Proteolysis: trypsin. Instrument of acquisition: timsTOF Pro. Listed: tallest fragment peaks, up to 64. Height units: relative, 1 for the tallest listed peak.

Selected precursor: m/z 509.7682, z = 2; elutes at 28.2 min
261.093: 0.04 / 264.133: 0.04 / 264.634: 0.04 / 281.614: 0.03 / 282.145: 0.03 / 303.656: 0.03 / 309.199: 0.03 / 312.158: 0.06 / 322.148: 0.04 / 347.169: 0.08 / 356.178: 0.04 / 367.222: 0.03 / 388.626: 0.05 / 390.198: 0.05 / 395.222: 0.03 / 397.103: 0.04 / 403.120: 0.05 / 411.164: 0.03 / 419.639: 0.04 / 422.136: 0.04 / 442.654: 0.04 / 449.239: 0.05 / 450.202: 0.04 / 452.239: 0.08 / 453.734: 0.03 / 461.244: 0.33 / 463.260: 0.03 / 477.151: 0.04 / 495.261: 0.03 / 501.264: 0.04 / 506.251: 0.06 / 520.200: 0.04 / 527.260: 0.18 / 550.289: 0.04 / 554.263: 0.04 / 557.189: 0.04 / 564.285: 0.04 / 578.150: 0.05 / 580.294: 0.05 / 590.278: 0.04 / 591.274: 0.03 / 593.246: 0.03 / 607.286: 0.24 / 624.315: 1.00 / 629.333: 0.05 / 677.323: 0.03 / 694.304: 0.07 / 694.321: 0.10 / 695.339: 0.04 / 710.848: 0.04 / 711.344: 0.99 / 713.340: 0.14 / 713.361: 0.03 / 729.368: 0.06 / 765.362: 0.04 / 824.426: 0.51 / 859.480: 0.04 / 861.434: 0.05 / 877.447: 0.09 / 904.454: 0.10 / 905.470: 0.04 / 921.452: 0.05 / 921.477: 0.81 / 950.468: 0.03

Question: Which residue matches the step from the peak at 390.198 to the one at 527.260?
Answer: The peaks are 137.062 apart, matching histidine (H) with residue mass 137.059.

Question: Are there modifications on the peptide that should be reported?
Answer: Nope.

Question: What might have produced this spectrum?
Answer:
1. PPLSPHTNR: almost certain, 99%

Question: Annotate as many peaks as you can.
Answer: 390.198 = y3; 527.260 = y4; 264.133 = y4(2+); 624.315 = y5; 711.344 = y6; 356.178 = y6(2+); 824.426 = y7; 921.477 = y8; 461.244 = y8(2+); 395.222 = b4; 629.333 = b6; 607.286 = y5-NH3; 303.656 = y5-H2O(2+); 694.321 = y6-NH3; 347.169 = y6-H2O(2+); 904.454 = y8-NH3; 452.239 = y8-H2O(2+); 501.264 = precursor-NH3(2+); 322.148 = SPH internal; 450.202 = PHTN internal

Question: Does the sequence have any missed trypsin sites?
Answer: Missed cleavages: none.